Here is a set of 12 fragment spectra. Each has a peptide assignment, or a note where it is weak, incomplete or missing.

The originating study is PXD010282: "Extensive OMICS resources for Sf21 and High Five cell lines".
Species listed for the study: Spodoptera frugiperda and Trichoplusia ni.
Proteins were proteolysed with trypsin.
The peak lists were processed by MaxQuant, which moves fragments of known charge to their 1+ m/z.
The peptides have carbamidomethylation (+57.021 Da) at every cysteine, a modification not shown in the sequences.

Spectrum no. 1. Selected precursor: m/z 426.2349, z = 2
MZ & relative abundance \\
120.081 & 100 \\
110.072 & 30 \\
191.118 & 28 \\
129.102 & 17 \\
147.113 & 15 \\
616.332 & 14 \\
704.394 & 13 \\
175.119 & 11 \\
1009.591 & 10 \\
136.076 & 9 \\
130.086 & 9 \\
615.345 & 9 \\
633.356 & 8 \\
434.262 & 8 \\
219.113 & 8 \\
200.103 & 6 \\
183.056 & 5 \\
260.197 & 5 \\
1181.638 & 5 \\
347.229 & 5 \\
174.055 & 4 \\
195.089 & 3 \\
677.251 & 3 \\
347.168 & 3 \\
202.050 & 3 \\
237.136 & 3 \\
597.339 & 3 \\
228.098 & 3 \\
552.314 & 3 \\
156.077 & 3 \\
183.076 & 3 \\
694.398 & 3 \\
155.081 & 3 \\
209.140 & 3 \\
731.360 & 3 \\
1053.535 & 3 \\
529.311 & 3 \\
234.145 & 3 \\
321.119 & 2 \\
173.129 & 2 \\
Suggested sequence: FAQASSLK (very strong)
Modifications: none | Precursor error: +0.4 ppm | Share of listed intensity explained: 67%
Peak identities:
120.081,imm(F)
191.118,a2
129.102,y1-H2O
147.113,y1
616.332,y6-NH3
704.394,y7
130.086,y1-NH3
615.345,y6-H2O
633.356,y6
434.262,y4
219.113,b2
200.103,AQ internal
260.197,y2
347.229,y3
347.168,b3

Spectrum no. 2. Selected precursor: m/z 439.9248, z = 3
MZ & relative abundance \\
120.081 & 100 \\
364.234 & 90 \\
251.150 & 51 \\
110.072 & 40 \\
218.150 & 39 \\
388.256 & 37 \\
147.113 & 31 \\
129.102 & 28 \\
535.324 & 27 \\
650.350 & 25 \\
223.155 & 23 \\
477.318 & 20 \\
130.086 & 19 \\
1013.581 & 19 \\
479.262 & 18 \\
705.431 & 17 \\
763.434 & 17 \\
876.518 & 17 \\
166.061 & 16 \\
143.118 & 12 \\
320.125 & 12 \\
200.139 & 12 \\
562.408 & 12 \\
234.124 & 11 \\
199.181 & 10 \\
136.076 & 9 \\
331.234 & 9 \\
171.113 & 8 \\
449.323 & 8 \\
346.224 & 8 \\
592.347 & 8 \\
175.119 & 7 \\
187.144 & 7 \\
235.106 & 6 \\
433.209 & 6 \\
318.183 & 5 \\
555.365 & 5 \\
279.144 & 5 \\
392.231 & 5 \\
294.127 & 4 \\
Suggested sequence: none found

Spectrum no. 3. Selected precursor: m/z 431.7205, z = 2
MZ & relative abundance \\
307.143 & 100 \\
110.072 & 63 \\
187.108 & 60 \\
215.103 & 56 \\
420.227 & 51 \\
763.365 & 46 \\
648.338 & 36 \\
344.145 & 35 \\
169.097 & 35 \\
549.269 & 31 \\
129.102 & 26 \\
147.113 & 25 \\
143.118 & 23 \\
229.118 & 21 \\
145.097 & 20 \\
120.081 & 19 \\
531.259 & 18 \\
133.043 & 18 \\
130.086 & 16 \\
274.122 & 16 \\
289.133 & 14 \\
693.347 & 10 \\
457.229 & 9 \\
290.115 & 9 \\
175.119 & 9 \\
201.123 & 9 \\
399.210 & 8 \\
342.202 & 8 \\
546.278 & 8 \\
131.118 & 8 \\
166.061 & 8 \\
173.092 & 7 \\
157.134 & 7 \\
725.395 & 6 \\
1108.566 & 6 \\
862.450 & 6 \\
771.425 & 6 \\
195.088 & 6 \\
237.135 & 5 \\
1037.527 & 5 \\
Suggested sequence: VDVELCK (very strong)
Modifications: only the fixed ones | Precursor error: -0.2 ppm | Share of listed intensity explained: 70%
Peak identities:
307.143,y2
187.108,a2
215.103,b2
420.227,y3
763.365,y6
648.338,y5
344.145,DVE internal
549.269,y4
129.102,y1-H2O
147.113,y1
229.118,VE internal
531.259,y4-H2O
133.043,imm(C(cam))
130.086,y1-NH3
274.122,LC internal
289.133,y2-H2O
457.229,DVEL internal
290.115,y2-NH3
201.123,VE-CO internal
342.202,VEL internal

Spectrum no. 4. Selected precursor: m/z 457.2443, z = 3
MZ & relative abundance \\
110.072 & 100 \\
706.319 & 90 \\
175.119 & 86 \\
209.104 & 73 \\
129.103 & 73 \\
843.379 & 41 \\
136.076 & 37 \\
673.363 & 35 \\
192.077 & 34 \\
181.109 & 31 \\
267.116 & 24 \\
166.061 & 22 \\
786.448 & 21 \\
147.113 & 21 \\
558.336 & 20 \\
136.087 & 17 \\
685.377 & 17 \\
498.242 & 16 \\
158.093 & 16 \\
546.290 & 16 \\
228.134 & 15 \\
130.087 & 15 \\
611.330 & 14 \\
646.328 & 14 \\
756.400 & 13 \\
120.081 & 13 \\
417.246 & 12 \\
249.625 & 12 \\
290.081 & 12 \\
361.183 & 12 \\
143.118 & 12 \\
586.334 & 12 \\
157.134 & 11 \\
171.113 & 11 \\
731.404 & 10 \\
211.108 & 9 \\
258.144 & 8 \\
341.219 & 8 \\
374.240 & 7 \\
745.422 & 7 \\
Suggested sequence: RTTAESILHADR (strong)
Modifications: none | Precursor error: +0.1 ppm | Share of listed intensity explained: 25%
Peak identities:
110.072,imm(H)
175.119,y1
498.242,y4
158.093,y1-NH3
611.330,y5
249.625,y4^2
361.183,y3

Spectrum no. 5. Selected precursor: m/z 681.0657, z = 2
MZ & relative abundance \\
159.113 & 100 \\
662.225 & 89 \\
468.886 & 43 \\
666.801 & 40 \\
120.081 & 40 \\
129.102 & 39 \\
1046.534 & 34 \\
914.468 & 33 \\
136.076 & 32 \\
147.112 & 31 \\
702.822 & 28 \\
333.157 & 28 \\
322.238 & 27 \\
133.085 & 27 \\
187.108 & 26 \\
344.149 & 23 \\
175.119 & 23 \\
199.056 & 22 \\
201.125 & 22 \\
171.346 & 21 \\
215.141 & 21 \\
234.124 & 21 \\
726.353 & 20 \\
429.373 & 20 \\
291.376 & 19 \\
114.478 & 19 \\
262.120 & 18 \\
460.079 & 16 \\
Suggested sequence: unidentified

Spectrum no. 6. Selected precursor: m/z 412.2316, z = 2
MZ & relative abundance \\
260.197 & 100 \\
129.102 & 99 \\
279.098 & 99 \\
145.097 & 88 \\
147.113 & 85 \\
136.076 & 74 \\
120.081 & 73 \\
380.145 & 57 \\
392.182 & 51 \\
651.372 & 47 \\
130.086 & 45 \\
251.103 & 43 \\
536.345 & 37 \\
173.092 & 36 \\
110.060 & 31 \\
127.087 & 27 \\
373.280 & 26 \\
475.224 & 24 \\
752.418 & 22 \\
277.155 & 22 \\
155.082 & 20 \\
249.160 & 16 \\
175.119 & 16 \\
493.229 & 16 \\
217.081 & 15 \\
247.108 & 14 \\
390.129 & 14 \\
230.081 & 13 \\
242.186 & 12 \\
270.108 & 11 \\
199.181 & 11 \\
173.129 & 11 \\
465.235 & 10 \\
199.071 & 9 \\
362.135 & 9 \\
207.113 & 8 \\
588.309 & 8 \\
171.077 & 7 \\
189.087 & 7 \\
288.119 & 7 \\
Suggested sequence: ATDYIIK (very strong)
Modifications: none | Precursor error: -0.1 ppm | Share of listed intensity explained: 80%
Peak identities:
260.197,y2
129.102,y1-H2O
279.098,DY internal
145.097,a2
147.113,y1
136.076,imm(Y)
380.145,TDY internal
392.182,DYI internal
651.372,y5
130.086,y1-NH3
251.103,DY-CO internal
536.345,y4
173.092,b2
373.280,y3
752.418,y6
277.155,YI internal
155.082,b2-H2O
249.160,YI-CO internal
493.229,TDYI internal
217.081,TD internal
242.186,y2-H2O
270.108,b3-H2O
199.071,TD-H2O internal
362.135,TDY-H2O internal
189.087,TD-CO internal
288.119,b3

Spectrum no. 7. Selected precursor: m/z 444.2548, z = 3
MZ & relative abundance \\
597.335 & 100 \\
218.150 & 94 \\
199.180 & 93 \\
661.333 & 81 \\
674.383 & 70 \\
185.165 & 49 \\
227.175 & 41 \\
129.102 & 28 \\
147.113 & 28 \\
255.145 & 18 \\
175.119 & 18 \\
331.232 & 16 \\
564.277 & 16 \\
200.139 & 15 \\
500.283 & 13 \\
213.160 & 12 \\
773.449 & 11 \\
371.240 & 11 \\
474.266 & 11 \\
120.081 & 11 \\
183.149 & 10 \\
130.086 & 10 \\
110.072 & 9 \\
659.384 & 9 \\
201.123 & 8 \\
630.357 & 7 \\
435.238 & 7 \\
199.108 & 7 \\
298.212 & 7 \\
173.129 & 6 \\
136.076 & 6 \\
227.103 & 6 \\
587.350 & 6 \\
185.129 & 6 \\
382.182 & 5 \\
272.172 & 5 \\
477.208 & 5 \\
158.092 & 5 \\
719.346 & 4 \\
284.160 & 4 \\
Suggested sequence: no peptide assigned

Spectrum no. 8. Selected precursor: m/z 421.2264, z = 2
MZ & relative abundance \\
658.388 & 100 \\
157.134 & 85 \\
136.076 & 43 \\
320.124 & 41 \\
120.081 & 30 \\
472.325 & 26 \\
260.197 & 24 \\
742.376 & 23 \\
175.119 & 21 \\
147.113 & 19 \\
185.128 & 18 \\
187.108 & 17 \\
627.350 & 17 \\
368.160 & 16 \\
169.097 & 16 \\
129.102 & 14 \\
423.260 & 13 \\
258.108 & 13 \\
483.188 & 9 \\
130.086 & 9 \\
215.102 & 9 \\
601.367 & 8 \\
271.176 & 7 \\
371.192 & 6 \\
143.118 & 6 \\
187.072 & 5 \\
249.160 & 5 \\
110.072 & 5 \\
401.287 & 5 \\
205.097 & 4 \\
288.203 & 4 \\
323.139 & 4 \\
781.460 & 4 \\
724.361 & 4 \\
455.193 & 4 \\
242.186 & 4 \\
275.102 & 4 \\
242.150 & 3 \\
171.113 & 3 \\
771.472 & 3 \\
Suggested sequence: VDGFYLK (strong)
Modifications: none | Precursor error: +0.1 ppm | Share of listed intensity explained: 45%
Peak identities:
136.076,imm(Y)
320.124,DGF internal
120.081,imm(F)
260.197,y2
742.376,y6
147.113,y1
187.108,a2
627.350,y5
368.160,GFY internal
129.102,y1-H2O
423.260,y3
483.188,DGFY internal
130.086,y1-NH3
215.102,b2
724.361,y6-H2O
242.186,y2-H2O

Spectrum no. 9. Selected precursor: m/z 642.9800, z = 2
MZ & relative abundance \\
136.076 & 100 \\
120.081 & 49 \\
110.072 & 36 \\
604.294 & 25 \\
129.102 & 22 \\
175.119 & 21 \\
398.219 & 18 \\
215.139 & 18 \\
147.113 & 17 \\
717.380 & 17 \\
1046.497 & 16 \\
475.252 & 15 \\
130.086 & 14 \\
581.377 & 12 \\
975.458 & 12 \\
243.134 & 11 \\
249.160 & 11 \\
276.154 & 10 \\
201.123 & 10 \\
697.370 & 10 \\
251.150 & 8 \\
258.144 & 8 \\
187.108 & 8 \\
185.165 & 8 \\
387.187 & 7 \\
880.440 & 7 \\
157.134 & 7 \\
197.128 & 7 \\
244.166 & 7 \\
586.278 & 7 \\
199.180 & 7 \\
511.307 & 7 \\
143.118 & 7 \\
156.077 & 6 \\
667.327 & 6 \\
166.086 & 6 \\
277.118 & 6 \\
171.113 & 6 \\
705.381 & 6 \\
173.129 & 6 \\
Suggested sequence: unknown

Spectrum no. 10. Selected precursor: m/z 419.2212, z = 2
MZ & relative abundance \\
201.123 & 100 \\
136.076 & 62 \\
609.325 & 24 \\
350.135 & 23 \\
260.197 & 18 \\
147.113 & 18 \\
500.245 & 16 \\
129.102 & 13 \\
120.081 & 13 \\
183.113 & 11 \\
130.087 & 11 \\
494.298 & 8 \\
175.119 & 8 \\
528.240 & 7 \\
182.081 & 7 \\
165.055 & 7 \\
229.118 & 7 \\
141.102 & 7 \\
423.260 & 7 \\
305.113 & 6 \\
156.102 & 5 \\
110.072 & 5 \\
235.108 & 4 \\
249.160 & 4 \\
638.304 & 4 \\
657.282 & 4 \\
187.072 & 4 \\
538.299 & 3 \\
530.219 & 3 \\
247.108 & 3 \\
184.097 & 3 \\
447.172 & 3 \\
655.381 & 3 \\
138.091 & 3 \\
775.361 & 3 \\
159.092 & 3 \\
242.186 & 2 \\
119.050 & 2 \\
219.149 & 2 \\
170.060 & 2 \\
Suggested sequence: DLDAYLK (strong)
Modifications: none | Precursor error: -0.2 ppm | Share of listed intensity explained: 68%
Peak identities:
201.123,a2
136.076,imm(Y)
609.325,y5
350.135,DAY internal
260.197,y2
147.113,y1
129.102,y1-H2O
130.087,y1-NH3
494.298,y4
229.118,b2
423.260,y3
235.108,AY internal
187.072,DA internal
242.186,y2-H2O

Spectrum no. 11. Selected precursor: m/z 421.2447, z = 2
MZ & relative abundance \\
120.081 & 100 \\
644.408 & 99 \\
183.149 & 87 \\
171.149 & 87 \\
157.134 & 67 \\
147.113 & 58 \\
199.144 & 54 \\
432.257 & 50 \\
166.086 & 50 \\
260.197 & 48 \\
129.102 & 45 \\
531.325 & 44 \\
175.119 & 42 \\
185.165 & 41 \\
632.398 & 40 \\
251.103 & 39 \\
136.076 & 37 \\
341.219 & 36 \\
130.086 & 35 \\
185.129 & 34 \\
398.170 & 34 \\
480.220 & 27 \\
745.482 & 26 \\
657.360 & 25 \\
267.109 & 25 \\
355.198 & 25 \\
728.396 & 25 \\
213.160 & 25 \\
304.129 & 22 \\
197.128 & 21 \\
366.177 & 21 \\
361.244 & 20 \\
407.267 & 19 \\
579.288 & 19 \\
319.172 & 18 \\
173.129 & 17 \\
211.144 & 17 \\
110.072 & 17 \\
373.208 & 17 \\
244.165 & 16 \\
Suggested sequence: LASYFIK (strong)
Modifications: none | Precursor error: +0.4 ppm | Share of listed intensity explained: 36%
Peak identities:
120.081,imm(F)
157.134,a2
147.113,y1
260.197,y2
129.102,y1-H2O
136.076,imm(Y)
130.086,y1-NH3
185.129,b2
398.170,SYF internal
657.360,y5
728.396,y6
407.267,y3
244.165,a3

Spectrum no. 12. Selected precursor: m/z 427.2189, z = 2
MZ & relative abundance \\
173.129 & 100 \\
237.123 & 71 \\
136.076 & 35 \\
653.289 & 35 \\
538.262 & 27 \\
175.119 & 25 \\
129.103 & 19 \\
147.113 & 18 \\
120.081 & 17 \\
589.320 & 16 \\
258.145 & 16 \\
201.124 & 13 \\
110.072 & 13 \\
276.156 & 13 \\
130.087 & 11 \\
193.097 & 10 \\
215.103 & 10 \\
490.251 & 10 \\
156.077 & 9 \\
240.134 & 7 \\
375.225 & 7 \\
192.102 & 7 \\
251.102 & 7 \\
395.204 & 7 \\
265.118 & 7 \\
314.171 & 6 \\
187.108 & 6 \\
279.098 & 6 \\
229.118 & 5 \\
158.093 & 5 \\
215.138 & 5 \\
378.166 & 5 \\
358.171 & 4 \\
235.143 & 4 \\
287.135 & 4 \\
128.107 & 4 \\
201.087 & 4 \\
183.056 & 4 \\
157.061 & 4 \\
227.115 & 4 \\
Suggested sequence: TYVDVEK (strong)
Modifications: none | Precursor error: +0.4 ppm | Share of listed intensity explained: 40%
Peak identities:
237.123,a2
136.076,imm(Y)
129.103,y1-H2O
147.113,y1
589.320,y5
258.145,y2-H2O
276.156,y2
130.087,y1-NH3
490.251,y4
375.225,y3
265.118,b2
314.171,VDV internal
378.166,YVD internal